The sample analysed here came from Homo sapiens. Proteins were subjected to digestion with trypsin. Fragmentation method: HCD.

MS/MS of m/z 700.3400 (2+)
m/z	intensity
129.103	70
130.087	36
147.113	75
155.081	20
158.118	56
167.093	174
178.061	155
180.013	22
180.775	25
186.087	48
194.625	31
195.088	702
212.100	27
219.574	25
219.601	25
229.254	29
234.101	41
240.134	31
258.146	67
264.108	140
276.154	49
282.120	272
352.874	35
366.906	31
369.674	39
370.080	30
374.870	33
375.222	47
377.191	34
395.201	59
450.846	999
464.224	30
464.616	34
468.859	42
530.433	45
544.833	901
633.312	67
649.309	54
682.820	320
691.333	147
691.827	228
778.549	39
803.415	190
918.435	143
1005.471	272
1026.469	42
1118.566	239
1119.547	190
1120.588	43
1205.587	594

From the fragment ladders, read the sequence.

Precursor (2+) at m/z 700.3400: neutral mass 1398.665 Da.

y series from the C-terminal end, starting value H2O + H+ (19.018):
y1 147.113: +128.095 = K
y2 276.154: +129.041 = a gap consistent with E
y3 375.222: +99.068 = V
y5 633.312: +258.090 = a gap consistent with E + E
y7 803.415: +170.103 = tentatively A + V, or G + L/I, order unknown
y8 918.435: +115.020 = D
y9 1005.471: +87.036 = S
y10 1118.566: +113.095 = L/I
y11 1205.587: +87.021 = S
Mass difference, last y ion to MH+: 194.09 = tentatively G + H, or P + P, order unknown

The b series is read from the N-terminus and starts from a proton (1.007):
b2 195.088: +194.081 = tentatively G + H, order unknown
b3 282.120: +87.032 = S
b4 395.201: +113.081 = L/I

So far the sequence reads {194.081}SLSD{170.103}{258.090}V{129.041}K, with masses in place of the unread parts. Each L may be isoleucine.

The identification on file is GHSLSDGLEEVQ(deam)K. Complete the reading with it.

194.081: GH, 194.080 by calculation
170.103: GL, 170.106 by calculation
258.090: EE, 258.085 by calculation
129.041: Q(deam), 129.043 by calculation
Whole peptide: calculated 1398.663 Da, measured 1398.665.

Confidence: 0.99
Matched peaks:
ion	m/z
y1	147.113
y2	276.154
y3	375.222
y5	633.312
y7	803.415
y8	918.435
y9	1005.471
y10	1118.566
y11	1205.587
b2	195.088
b3	282.120
b4	395.201
y1-18	129.103
y1-17	130.087
y2-18	258.146
b3-18	264.108
b4-18	377.191
b5-18	464.224
a2	167.093
prec-18^2+	691.333
prec-17^2+	691.827